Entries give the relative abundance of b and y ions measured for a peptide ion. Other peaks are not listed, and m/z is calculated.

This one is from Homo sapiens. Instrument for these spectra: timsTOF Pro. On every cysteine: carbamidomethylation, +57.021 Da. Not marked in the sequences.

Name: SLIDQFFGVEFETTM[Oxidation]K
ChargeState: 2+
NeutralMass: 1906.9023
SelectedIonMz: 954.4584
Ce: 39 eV
mz: [1412.6732,1351.6239,1204.5554,1136.5623,1057.4871,1007.5197,1000.4656,908.4512,901.3972,851.4298,772.3546,704.3614,625.2861,557.2930,496.2436,429.2344,395.1959,314.2074,294.1482]
h: [33,5,36,41,29,23,28,33,60,48,50,57,24,100,59,67,25,51,44]
label: ["b12","y11","y10","b10","y9","b9","y8","b8","y7","b7","y6","b6","y5","b5","y4","b4","y3","b3","y2"]

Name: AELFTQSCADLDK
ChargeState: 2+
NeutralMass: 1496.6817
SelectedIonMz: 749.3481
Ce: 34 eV
mz: [1184.5253,1037.4568,936.4091,808.3505,721.3185,562.2872,561.2878,490.2508,461.2395,375.2238,314.1711]
h: [26,38,29,14,47,35,32,12,100,45,4]
label: ["y10","y9","y8","y7","y6","b5","y5","y4","b4","y3","b3"]

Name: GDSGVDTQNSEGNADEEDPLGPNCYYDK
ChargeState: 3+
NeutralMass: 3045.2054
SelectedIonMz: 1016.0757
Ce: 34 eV
mz: [1226.5510,1143.9583,1016.4142,874.3537,613.7792,508.7108,416.1776]
h: [100,63,58,80,71,90,83]
label: ["y10","y20(2+)","y8","b9","y10(2+)","y8(2+)","b5"]

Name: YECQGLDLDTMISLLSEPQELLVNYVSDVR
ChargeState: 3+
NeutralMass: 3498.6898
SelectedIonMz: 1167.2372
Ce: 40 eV
mz: [951.4894,930.9887,852.4210,830.9307,766.4094,751.3080,738.3781,575.3148,476.2484,476.2463]
h: [66,69,39,80,89,68,48,100,24,43]
label: ["y8","y16(2+)","y7","y14(2+)","y13(2+)","b6","y6","y5","y8(2+)","y4"]

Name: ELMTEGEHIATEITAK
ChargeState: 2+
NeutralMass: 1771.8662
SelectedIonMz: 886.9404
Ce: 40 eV
mz: [983.5520,662.3719,475.2221,432.2816,374.1744]
h: [48,33,100,56,64]
label: ["y9","y6","b4","y4","b3"]

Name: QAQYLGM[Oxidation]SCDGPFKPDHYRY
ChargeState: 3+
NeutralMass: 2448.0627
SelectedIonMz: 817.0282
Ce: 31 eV
mz: [1170.4554,1125.4907,1061.4615,979.9298,923.3878,850.3842,821.3594,638.3045,604.3090,501.2456,491.2249,489.7432,328.1616]
h: [12,54,31,64,33,59,38,60,55,62,100,82,43]
label: ["b10","y18(2+)","y17(2+)","y16(2+)","y15(2+)","y6","y13(2+)","y4","b5","y3","b4","y7(2+)","b3"]

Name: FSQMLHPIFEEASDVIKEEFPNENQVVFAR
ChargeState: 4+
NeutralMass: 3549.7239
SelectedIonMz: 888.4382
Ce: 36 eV
mz: [1359.6415,1359.6401,1299.1295,1189.5723,1161.0741,1116.0381,1101.5551,962.5054,960.0047,922.9480,910.4705,866.4060,841.4025,833.4628,816.8718,744.3497,725.3597,719.4199,715.8423,680.3237,660.8384,615.8024,607.2908,591.3613,587.3042,492.2929,481.7563,417.2350,393.2245]
h: [29,22,51,33,55,40,25,20,67,33,42,24,12,29,100,68,28,32,48,54,51,64,53,63,89,53,76,47,46]
label: ["b23(2+)","b11","y22(2+)","b20(2+)","y20(2+)","b19(2+)","b9","y8","y16(2+)","b16(2+)","y15(2+)","b15(2+)","b7","y7","b14(2+)","b6","y12(2+)","y6","b12(2+)","b11(2+)","y11(2+)","b10(2+)","b5","y5","y10(2+)","y4","y8(2+)","y7(2+)","y3"]

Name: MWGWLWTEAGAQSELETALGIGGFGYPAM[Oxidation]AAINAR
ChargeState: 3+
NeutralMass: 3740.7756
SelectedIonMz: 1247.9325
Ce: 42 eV
mz: [961.4389,930.4825,860.3912,547.2766,360.1990]
h: [15,53,32,95,100]
label: ["b7","y9","b6","y10(2+)","y3"]

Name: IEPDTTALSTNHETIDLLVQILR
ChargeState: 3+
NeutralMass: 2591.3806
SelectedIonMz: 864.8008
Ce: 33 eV
mz: [1175.6343,1032.5284,969.6091,928.4622,876.4861,854.5822,841.4302,741.4981,628.4141,529.3456,243.1339]
h: [67,95,83,47,89,87,47,57,100,70,97]
label: ["y21(2+)","b19(2+)","y8","b9","y15(2+)","y7","b8","y6","y5","y4","b2"]